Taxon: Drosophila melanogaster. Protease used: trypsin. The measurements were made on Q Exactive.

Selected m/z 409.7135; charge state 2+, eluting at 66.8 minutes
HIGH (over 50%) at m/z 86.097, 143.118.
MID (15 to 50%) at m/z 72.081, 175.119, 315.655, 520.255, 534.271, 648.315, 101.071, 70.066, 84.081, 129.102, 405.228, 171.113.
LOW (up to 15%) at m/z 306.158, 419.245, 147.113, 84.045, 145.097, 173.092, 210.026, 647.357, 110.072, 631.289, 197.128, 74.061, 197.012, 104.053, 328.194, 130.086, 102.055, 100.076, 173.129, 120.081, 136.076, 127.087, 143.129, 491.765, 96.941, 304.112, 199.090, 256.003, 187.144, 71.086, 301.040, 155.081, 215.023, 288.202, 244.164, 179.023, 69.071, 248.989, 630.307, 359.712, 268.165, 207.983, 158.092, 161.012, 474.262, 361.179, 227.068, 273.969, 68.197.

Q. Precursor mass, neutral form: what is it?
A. 817.412 Da = 2 × (m/z − 1.00728).

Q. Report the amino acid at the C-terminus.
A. R = arginine.

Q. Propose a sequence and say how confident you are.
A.
1) GLQDVMR | 0.98

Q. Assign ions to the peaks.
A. immonium V 72.081; immonium Q-NH3 84.045; immonium L/I 86.097; immonium Q 101.071; immonium M 104.053; a2 143.118; y1-NH3 158.092; b2 171.113; y1 175.119; y2 306.158; y5-H2O++ 315.655; y3 405.228; y4 520.255; y5-H2O 630.307; y5-NH3 631.289; y5 648.315

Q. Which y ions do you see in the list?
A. y1, y2, y3, y4 and y5.

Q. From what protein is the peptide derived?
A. Chaperonin containing TCP1 subunit 6 (CCT6, Q9VXQ5), residues 29 to 35.

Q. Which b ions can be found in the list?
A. b2.